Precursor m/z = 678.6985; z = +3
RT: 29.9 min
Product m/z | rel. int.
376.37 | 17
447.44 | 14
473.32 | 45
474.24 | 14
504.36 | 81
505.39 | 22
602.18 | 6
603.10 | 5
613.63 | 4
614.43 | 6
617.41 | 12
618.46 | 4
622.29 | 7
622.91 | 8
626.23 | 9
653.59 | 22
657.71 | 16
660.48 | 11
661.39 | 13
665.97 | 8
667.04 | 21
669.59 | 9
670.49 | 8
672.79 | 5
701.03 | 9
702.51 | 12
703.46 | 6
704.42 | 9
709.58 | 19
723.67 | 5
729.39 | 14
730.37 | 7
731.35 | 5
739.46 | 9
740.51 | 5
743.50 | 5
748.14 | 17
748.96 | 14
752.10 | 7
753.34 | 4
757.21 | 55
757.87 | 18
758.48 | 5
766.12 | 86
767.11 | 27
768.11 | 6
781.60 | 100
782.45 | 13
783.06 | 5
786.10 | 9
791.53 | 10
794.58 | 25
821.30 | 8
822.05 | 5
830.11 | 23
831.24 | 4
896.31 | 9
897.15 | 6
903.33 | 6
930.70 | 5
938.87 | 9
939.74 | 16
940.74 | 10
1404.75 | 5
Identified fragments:
376.37: y1
447.44: y2
504.36: y3
505.39: y3 13C
617.41: y4
618.46: y4 13C
622.29: b9 2+
653.59: y11 2+
665.97: b10 2+
672.79: precursor-H2O 3+
704.42: y5
709.58: b11 2+
729.39: b4
730.37: b4 13C
766.12: b12 2+
791.53: y6
794.58: b13 2+
830.11: b14 2+
Leading candidate: NQEK[TMT6plex]PSNSESSLGAK[TMT6plex]
Probability correct: 99%
Molecular formula: C79[13C]8H146N22[15N]2O31 | Calculated monoisotopic mass: 2033.0795 Da | Precursor error: -2.9 ppm | Intensity explained: 39% | Source protein: Nuclear speckle splicing regulatory protein 1 (NSRP1, Q9H0G5) | Position in protein: 485-499 | Species: Homo sapiens | Precursor neutral mass: 2033.074 Da | Stretches of unproven order: N1-K4, P5-E9

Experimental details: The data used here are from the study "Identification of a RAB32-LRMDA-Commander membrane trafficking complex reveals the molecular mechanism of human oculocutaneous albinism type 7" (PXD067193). Species: Homo sapiens. Digestion: trypsin. Spectra were acquired by CID fragmentation. MS2 resolution: low (0.5 m/z tolerance).